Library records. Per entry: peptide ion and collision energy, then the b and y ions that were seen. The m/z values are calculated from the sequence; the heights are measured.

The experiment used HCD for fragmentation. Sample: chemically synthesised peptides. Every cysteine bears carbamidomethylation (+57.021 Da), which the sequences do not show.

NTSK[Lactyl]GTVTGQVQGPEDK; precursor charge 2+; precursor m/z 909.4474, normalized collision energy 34
147.1128 715 y1
216.0979 231 b2
262.1397 835 y2
303.1299 703 b3
714.3599 247 b14++
758.3861 258 y14++
900.4421 533 y8
1273.6383 226 b12
1427.7125 999 b14
1515.7649 99 y14
1556.7551 279 b15
1671.7820 537 b16

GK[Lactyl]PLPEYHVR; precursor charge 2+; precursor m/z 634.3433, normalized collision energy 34
175.1190 52 y1
258.1448 246 b2
274.1874 10 y2
355.1976 39 b3
400.7061 235 y6++
411.2463 27 y3
457.2481 20 y7++
468.2816 13 b4
505.7745 33 y8++
574.3096 98 y4
605.8326 7 y9++
703.3522 33 y5
800.4050 679 y6
913.4890 54 y7
994.4993 19 b8
1010.5418 999 y8

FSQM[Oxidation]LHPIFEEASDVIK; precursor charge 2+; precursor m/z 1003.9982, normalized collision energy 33
147.1128 275 y1
235.1077 33 b2
260.1969 287 y2
359.2653 112 y3
363.1663 120 b3
474.2922 57 y4
485.7444 11 b8++
510.2017 178 b4
559.2786 63 b9++
561.3243 95 y5
623.2858 87 b5
623.7999 48 b10++
624.3295 19 y11++
632.3614 100 y6
688.3212 99 b11++
692.8590 41 y12++
723.8397 50 b12++
760.3447 319 b6
761.4039 48 y7
767.3558 10 b13++
822.9187 19 y14++
824.8692 66 b14++
857.3975 12 b7
874.4034 21 b15++
890.4465 35 y8
930.4641 40 y16++
970.4815 133 b8
1037.5150 125 y9
1117.5499 55 b9
1150.5990 59 y10
1246.5925 85 b10
1247.6519 999 y11
1375.6351 65 b11
1384.7107 228 y12
1446.6722 32 b12
1497.7948 43 y13
1533.7042 19 b13
1644.8302 11 y14
1648.7312 169 b14
1747.7996 64 b15
1860.8837 14 b16

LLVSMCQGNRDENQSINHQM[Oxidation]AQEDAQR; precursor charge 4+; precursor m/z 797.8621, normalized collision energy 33
175.1190 150 y1
227.1754 999 b2
326.2438 57 b3
374.2146 363 y3
413.2758 40 b4
489.2416 115 y4
615.2700 159 y10++
618.2842 49 y5
672.2915 84 y11++
728.8335 52 y12++
729.3262 52 y18+++
746.3428 99 y6
772.3495 68 y13++
786.3476 48 y20+++
791.3562 68 b20+++
817.3799 190 y7
829.0338 73 y21+++
893.4003 45 y15++
964.4153 155 y8
1092.4739 109 y9
1093.4856 71 y18++
1229.5327 70 y10
1343.5757 117 y11

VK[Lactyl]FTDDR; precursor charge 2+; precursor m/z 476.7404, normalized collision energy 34
175.1190 429 y1
290.1459 492 y2
300.1918 188 b2
405.1729 38 y3
427.2061 67 y6++
447.2602 19 b3
506.2205 223 y4
653.2889 999 y5
853.4050 328 y6

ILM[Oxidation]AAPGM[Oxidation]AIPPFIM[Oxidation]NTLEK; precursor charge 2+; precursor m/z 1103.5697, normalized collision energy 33
147.1128 95 y1
374.2108 273 b3
445.2479 189 b4
516.2850 96 b5
817.3947 104 b8
1205.6234 999 y10

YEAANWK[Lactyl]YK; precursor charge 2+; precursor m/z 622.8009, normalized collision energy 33
147.1128 130 y1
293.1132 836 b2
310.1761 201 y2
364.1503 236 b3
405.7109 9 y5++
435.1874 18 b4
510.2922 404 y3
549.2303 7 b5
696.3715 257 y4
810.4145 303 y5
881.4516 337 y6
952.4887 999 y7
1081.5312 253 y8

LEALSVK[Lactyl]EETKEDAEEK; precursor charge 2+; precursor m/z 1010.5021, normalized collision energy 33
147.1128 84 y1
243.1339 741 b2
276.1554 145 y2
314.1711 999 b3
427.2551 72 b4
476.2351 232 y4
514.2871 118 b5
591.2620 139 y5
613.3555 93 b6
720.3046 187 y6
797.3781 179 y13++
848.3996 99 y7
853.9202 57 y14++
889.4387 128 y15++
949.4473 210 y8
1078.4899 286 y9
1207.5325 424 y10
1407.6486 526 y11
1506.7169 207 y12
1593.7490 428 y13

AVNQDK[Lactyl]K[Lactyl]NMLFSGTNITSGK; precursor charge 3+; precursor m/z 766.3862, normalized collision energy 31
147.1128 424 y1
171.1128 551 b2
285.1557 61 b3
291.1663 628 y3
310.1741 33 y6++
389.2087 237 y8++
392.2140 546 y4
413.2143 298 b4
521.7618 566 b8++
587.2820 545 b9++
619.3409 318 y6
628.3212 27 y12++
720.3887 232 y7
777.4101 317 y8
839.9089 48 b14++
864.4421 999 y9
928.4734 545 b7
1011.5106 985 y10
1042.5164 625 b8
1124.5946 364 y11
1173.5569 263 b9

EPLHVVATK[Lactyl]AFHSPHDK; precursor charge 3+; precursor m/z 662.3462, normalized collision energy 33
147.1128 999 y1
227.1026 197 b2
262.1397 765 y2
360.6748 258 y6++
399.1987 309 y3
477.2456 125 b4
496.2514 623 y4
576.3140 170 b5
583.2834 521 y5
655.8280 257 y11++
705.3622 500 y12++
720.3423 514 y6
754.8964 403 y13++
823.4259 361 y14++
867.4108 327 y7
919.9628 160 b16++
938.4479 636 y8
1138.5640 243 y9
1239.6117 188 y10
1310.6488 200 y11
1409.7172 121 y12

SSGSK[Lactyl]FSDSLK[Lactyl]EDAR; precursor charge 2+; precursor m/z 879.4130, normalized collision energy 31
175.0713 88 b2
175.1190 692 y1
246.1561 311 y2
319.1248 166 b4
361.1830 105 y3
490.2256 244 y4
519.2409 358 b5
690.3417 357 y5
792.3810 167 y13++
803.4258 13 y6
890.4578 387 y7
1005.4847 384 y8
1092.5167 972 y9
1239.5852 999 y10
1268.6005 32 b11
1439.7013 51 y11

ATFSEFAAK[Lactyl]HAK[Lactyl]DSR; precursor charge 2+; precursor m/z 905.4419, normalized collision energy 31
173.0921 164 b2
175.1190 907 y1
262.1510 999 y2
320.1605 74 b3
377.1779 128 y3
407.1925 134 b4
493.2567 21 y7++
536.2351 13 b5
577.2940 144 y4
617.2986 43 b11++
637.8280 187 y10++
648.3311 739 y5
745.8654 190 y12++
785.3900 709 y6
818.3861 13 b14++
819.3995 182 y13++
985.5061 263 y7
1056.5432 681 y8
1127.5803 412 y9
1162.5527 177 b10
1233.5898 14 b11
1274.6488 253 y10
1403.6914 230 y11
1433.7059 42 b12
1490.7234 86 y12
1548.7329 96 b13
1635.7649 22 b14
1637.7919 54 y13

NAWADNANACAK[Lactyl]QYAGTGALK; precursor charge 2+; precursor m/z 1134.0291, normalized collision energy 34
147.1128 297 y1
186.0873 453 b2
260.1969 348 y2
331.2340 131 y3
372.1666 999 b3
388.2554 410 y4
443.2037 170 b4
489.3031 226 y5
546.3246 898 y6
558.2307 287 b5
617.3617 763 y7
672.2736 63 b6
743.3107 240 b7
780.4250 541 y8
908.4836 299 y9
1108.5997 254 y10
1179.6368 254 y11